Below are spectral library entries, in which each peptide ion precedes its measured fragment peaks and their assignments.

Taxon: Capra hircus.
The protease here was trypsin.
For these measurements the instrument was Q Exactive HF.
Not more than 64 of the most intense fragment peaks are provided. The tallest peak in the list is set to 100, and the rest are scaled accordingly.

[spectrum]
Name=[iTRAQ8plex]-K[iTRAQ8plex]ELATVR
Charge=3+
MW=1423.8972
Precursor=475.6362
# peak_mz	RA %	Ion
110.071	11
112.087	5	imm. R-NH3
136.076	5
139.087	9
141.092	14
142.097	4
143.109	8
145.101	12
147.109	14
149.117	9
153.108	11
157.097	9
158.094	6	y1-NH3
159.104	23
160.089	12
162.091	5
163.112	14
165.118	5
173.128	5
175.119	39	y1
181.619	4
201.183	26
203.184	23
205.190	14
219.193	9
221.195	15
223.202	10
227.417	5
257.161	4	y2-NH3
304.226	6
305.208	16	cleaved tag
322.237	6
355.259	9
362.231	10
369.258	100	b1++
375.232	4	y3
388.287	4
404.796	22
418.299	5
418.791	24
433.304	4
433.777	24	b2++
446.274	7	y4
447.324	12
461.839	4
490.320	11	b3++
504.378	4
525.838	5	b4++
559.356	13	y5
560.851	10
562.348	5
567.354	5	b5-H2O++
590.391	3
602.859	4
603.862	4
629.890	5
631.390	11
688.395	13	y6
689.410	4
698.387	4
816.495	6
974.579	4
978.623	4
1120.710	7
Match confidence: 0.95

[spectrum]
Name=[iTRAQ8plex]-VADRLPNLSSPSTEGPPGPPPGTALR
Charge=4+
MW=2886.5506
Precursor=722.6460
# peak_mz	RA %	Ion
101.071	9
102.055	14	imm. E
110.071	49
126.055	11
127.087	24	int. GP-CO
139.087	10
141.094	20
145.100	15
147.109	20
149.117	9
155.082	34	int. GP
157.097	9
163.111	12
167.082	9
175.119	21	y1
195.114	9	int. PP
201.183	23
203.184	30
205.191	16
212.103	9	int. PN
219.192	16
221.194	19
227.414	13
250.148	35
252.136	17	int. GPP
259.094	9
299.682	10
305.210	10	cleaved tag
323.220	33
356.211	19	y7++
362.229	15
404.277	22	b1
404.737	26	y8++
437.739	11
451.314	19
499.290	25	y5-H2O
502.262	12
530.304	30	y11++
535.817	26	b7++
578.357	12
590.342	12	b3
592.353	11	b8++
614.360	36	y6
626.862	13	b9-H2O++
635.873	23	b9++
651.379	10
665.395	12
670.388	23	b10-H2O++
679.391	35	b10++
694.390	10	y7-NH3
711.412	38	y7
714.389	10
771.432	10	b12++
771.931	12	b12++ isotope
791.441	14	y8-NH3
808.469	56	y8
812.949	21	b13-H2O++
842.503	9	b5-NH3
865.487	37	y9
886.979	9
915.487	13
962.543	100	y10
1339.749	11	b10-H2O
1357.756	9	b10
Match confidence: 0.99